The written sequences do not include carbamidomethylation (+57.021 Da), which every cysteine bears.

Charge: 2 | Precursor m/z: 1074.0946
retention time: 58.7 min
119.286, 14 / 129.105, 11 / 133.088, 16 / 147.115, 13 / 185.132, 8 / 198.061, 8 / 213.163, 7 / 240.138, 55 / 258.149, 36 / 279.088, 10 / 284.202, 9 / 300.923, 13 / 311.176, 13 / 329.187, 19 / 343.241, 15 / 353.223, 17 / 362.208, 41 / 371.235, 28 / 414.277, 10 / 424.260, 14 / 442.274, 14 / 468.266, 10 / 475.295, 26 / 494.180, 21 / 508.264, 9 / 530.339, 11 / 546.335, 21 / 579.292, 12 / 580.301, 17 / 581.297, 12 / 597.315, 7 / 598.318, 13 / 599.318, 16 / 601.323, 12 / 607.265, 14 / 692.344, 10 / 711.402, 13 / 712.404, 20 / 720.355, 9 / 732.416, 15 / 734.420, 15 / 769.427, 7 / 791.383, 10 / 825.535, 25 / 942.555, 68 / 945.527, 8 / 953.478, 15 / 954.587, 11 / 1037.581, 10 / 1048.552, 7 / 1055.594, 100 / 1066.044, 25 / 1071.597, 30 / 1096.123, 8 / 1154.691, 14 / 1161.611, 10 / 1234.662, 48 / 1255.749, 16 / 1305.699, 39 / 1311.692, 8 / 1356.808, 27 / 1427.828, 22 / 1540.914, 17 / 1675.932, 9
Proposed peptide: MM(ox)SQILATTSLEPVVAQAIK
Estimated confidence: 0.75
Alternative assignments: M(ox)MSQILATTSLEPVVAQAIK [0.25]
Matched peaks (best match): y1-18 129.105, y1 147.115, b2 279.088, y4-17 442.274, b4 494.180, y5 530.339, b5 607.265, b6 720.355, b7 791.383, y8 825.535, y9 954.587, y11 1154.691, y12 1255.749, y13 1356.808, y14 1427.828, y15 1540.914

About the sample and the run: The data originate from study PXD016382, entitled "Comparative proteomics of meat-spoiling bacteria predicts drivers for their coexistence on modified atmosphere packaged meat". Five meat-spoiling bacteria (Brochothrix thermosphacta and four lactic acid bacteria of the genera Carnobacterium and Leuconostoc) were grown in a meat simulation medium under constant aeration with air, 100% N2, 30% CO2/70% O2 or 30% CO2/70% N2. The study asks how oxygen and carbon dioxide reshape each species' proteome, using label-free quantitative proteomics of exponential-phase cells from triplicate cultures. Recorded for this sample: material: bacterial cells; medium: meat simulation medium; time: exponential growth phase. Enzymatic digestion was performed using trypsin. The fragmentation method was HCD, and the measurements were made on Q Exactive HF-X.